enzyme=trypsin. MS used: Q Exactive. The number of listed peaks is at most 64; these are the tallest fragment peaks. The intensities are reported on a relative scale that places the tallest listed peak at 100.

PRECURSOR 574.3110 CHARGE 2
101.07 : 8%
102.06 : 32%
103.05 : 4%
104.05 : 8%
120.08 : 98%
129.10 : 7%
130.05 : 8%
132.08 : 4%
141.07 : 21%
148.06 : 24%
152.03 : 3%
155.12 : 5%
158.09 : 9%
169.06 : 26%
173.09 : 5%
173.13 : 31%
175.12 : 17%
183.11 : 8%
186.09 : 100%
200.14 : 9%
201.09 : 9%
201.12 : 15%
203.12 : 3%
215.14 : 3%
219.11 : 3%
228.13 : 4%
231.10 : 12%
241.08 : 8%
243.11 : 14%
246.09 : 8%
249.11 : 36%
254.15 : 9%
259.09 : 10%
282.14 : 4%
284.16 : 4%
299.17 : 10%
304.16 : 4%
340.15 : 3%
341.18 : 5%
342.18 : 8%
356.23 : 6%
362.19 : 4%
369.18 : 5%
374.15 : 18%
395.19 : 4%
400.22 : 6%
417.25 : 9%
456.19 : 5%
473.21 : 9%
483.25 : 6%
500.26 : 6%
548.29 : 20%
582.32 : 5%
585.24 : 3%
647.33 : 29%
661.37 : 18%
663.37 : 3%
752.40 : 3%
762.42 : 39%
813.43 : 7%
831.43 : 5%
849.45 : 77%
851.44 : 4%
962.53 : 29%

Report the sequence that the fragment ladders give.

Neutral mass 1146.607 Da (precursor m/z 574.3110, 2+).

y ions, from the C-terminus, starting at water plus a proton (19.018):
y1 175.12: +156.10 = R
y2 304.16: +129.04 = E
y3 417.25: +113.09 = L/I
y4 548.29: +131.04 = M
y5 661.37: +113.08 = L/I
y6 762.42: +101.05 = T
y7 849.45: +87.03 = S
y8 962.53: +113.08 = L/I
Subtract the last y ion from the whole peptide (MH+): 185.08 = a gap that fits A + N, or G + Q (order open)

Stepping through the b ions from the N-terminus, beginning from a proton (1.007):
b2 186.09: +185.08 = a gap that fits A + N, or G + Q (order open)
b3 299.17: +113.08 = L/I

The steps fix <185.08>LSTLMLER, where a mass stands for residues that they leave open. L stands for leucine or isoleucine, which have the same mass.

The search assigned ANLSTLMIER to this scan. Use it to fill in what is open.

185.08 Da is AN, whose residues add up to 185.080.
Peptide mass: 1146.607 Da (calculated).

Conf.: 0.99
Fragment matches:
b2 186.09
y7 849.45
y6 762.42
E immonium 102.06
internal LS-CO 173.13
y8 962.53
b2-NH3 169.06
y4 548.29
y5 661.37
y1 175.12
internal LS 201.12
b3 299.17
a2 158.09
y3 417.25
internal NL-CO 200.14
M immonium 104.05
internal LS-H2O 183.11
y3-NH3 400.22
b4-NH3 369.18
b6-H2O 582.32
internal NL 228.13
b3-NH3 282.14
y2 304.16
internal TL 215.14